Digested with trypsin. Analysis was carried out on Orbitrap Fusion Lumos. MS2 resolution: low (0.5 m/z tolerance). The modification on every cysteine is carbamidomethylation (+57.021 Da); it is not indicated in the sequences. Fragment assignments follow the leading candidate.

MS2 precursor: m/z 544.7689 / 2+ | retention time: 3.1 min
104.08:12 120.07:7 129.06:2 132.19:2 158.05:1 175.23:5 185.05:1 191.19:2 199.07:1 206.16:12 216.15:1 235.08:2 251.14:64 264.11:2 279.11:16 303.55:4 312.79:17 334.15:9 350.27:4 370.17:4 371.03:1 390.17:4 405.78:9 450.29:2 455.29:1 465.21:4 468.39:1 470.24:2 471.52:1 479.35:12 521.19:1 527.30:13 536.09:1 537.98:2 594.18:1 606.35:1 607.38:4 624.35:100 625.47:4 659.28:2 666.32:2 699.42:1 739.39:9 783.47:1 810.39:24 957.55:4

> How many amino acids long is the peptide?
The peptide is 9 residues long.

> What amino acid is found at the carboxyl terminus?
Arginine [R].

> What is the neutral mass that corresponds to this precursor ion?
(m/z − 1.00728) × 2 = 1087.523 Da.

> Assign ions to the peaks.
y1: 175.23
y3: 390.17
y4: 527.30
y4^2: 264.11
y5: 624.35
y5^2: 312.79
y6: 739.39
y6^2: 370.17
y7: 810.39
y7^2: 405.78
y8: 957.55
y8^2: 479.35
b2: 279.11
b4: 465.21
y5-17: 607.38
a2: 251.14
imm F: 120.07
y5 M+1: 625.47

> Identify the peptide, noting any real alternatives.
1) MFADPHSKR, 99%

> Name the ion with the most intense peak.
Peak m/z 624.35 -> y5: the last 5 residues (PHSKR), charge 1+.

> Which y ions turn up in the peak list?
y1, y3, y4, y5, y6, y7 and y8.

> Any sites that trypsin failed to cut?
1 skipped, after K8.

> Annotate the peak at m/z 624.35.
The ion y5 accounts for m/z 624.35: the last 5 residues (PHSKR), charge 1+.